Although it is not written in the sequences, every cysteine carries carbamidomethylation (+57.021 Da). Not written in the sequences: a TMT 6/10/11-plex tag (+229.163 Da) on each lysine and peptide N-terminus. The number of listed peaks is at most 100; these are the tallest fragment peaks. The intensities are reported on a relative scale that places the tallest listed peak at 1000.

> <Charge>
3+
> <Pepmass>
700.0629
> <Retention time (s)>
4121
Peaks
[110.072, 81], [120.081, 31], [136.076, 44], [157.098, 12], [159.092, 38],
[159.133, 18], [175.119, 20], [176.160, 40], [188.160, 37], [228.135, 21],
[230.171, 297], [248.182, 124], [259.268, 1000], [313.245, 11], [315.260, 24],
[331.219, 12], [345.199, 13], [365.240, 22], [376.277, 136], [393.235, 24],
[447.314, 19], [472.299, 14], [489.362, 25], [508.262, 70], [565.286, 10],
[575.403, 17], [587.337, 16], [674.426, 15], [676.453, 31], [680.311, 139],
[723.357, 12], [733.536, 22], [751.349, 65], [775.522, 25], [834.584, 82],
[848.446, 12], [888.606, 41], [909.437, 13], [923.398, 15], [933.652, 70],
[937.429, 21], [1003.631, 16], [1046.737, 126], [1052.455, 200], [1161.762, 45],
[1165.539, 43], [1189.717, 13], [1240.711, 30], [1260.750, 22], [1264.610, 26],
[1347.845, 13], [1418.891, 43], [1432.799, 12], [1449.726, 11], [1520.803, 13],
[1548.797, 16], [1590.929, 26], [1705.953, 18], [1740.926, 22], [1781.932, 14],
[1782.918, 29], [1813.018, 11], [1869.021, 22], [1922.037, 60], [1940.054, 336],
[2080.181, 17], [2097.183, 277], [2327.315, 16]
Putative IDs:
- YDGDAWDIVTKK (high)
Error: -2.2 ppm
Explained intensity: 38%
Cleavages seen: 11 of 11
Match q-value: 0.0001
Order not fixed by the main ion series: none
Ion assignments: 230.171 whole tag, 1052.455 b7, 680.311 b4, 376.277 y1, 1046.737 y5, 834.584 y3, 508.262 b2, 933.652 y4, 751.349 b5, 1161.762 y6, 136.076 Y immonium, 1165.539 b8, 1418.891 y8, 159.092 W immonium, 1590.929 y10, 1264.610 b9, 393.235 b1, 365.240 a1, 733.536 y2, 937.429 b6, 1705.953 y11, 674.426 y7(2+), 1347.845 y7, 909.437 a6, 723.357 a5, 565.286 b3

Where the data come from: Sample source (organism): Bacillus subtilis PY79. Protease for the digest: trypsin. Note that the instrument was Orbitrap Fusion.